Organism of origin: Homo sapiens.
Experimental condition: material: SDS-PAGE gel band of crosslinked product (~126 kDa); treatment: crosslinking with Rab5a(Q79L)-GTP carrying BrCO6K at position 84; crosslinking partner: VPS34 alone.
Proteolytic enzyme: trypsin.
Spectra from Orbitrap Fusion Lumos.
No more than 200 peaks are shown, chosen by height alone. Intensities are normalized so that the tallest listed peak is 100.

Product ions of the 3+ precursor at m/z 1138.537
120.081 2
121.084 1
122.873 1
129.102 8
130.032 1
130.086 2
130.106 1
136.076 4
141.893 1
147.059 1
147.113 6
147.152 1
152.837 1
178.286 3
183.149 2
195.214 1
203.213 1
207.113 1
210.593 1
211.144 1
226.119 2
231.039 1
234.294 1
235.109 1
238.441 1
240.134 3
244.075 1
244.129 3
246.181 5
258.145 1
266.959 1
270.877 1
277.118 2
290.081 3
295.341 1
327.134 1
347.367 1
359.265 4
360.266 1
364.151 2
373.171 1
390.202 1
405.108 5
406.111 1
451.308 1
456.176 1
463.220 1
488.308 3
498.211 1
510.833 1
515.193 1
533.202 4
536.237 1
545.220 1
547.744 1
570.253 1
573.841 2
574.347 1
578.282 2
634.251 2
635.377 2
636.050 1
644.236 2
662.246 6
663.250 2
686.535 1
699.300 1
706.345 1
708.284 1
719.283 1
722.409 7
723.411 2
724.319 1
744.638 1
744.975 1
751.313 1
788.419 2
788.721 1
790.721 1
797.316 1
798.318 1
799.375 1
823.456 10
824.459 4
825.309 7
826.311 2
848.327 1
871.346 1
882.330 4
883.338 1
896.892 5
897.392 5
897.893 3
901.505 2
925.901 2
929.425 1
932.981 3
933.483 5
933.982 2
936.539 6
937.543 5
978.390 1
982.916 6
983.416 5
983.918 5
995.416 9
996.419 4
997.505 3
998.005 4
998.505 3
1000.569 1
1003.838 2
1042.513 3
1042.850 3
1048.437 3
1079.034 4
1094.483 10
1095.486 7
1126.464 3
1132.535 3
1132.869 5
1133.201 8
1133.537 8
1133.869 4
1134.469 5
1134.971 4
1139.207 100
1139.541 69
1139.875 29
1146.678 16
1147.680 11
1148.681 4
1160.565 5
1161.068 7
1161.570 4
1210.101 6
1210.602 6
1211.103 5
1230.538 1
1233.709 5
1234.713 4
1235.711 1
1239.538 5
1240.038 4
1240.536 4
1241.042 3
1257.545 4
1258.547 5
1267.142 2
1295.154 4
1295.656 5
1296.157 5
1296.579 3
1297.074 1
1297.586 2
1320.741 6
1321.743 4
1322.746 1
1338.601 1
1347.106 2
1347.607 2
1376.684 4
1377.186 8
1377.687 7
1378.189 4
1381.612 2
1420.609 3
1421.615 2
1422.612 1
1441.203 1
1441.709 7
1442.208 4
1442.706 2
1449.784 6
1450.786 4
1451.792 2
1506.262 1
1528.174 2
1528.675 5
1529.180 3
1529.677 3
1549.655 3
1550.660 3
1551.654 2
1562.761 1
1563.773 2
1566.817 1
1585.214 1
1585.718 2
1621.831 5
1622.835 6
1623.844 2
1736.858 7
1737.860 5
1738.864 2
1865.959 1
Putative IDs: no reliable match